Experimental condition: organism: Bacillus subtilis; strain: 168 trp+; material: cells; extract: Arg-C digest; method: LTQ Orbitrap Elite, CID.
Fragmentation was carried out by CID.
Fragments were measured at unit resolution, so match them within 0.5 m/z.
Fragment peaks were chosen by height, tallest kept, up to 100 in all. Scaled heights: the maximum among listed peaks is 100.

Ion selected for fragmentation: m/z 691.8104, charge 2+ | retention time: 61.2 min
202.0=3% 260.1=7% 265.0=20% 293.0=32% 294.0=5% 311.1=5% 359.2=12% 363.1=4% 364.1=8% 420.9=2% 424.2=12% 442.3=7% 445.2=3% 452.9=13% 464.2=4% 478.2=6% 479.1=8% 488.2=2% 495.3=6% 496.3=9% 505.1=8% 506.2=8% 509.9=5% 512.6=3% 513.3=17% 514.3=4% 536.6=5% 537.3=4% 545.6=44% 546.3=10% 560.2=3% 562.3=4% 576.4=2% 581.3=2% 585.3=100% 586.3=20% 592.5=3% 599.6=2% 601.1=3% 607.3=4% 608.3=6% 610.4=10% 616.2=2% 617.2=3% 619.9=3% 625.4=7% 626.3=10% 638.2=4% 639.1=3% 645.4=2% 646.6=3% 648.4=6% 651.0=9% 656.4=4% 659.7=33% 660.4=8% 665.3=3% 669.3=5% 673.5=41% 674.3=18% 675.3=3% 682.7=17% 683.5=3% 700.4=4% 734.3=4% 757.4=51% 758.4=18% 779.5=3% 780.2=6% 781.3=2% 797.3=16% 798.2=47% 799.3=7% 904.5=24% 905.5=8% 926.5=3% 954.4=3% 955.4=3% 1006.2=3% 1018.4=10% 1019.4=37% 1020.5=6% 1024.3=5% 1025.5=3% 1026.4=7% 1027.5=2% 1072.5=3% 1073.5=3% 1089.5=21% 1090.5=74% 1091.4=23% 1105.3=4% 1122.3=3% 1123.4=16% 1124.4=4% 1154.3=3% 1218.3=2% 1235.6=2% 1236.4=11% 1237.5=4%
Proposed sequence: YEAN[Deamidated]M[Oxidation]GDPEVLK
Probability: 98%
Modified residues: deamidation on N4 and oxidation on M5
Cleavages seen: 11 of 11
Precursor neutral mass: 1381.606 Da
Labelled peaks: 585.3 = y5 | 1090.5 = y10 | 757.4 = y7 | 798.2 = b7 | 545.6 = y10++ | 1019.4 = y9 | 293.0 = b2 | 904.5 = y8 | 1091.4 = y10 isotope | 586.3 = y5 isotope | 265.0 = a2 | 758.4 = y7 isotope | 682.7 = parent-H2O++ | 1123.4 = b10 | 452.9 = y8++ | 359.2 = y3 | 1236.4 = b11 | 626.3 = b5 | 610.4 = y11++ | 905.5 = y8 isotope | 479.1 = b4 | 364.1 = b3 | 260.1 = y2 | 799.3 = b7 isotope | 1020.5 = y9 isotope | 780.2 = b7-H2O | 1024.3 = b9 | 1105.3 = b10-H2O | 700.4 = y6 | 1124.4 = b10 isotope | 1237.5 = b11 isotope | 1072.5 = y10-H2O | 1025.5 = b9 isotope | 488.2 = y4